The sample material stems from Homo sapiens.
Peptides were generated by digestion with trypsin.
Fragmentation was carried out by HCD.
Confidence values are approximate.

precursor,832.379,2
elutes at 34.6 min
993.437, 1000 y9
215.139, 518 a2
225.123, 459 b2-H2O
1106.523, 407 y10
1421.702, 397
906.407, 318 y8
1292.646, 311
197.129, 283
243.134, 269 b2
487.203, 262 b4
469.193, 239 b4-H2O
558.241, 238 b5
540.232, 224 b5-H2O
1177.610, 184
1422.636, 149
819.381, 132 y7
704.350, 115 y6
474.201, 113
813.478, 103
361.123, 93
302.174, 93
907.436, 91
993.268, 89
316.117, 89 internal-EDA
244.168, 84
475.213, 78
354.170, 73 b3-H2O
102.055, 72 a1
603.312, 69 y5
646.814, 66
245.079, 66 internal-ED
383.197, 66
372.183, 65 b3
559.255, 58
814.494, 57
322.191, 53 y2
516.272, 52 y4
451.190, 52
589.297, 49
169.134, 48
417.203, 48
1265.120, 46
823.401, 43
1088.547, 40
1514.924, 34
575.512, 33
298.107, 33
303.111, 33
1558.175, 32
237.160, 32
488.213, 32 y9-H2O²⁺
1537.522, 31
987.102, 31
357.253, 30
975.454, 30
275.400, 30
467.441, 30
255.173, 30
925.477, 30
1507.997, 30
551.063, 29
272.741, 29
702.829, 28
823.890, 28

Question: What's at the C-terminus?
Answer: R, that is, arginine.

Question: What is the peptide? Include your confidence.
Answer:
1. (+42.01)-SLEDALSSDTSGHFR, 99%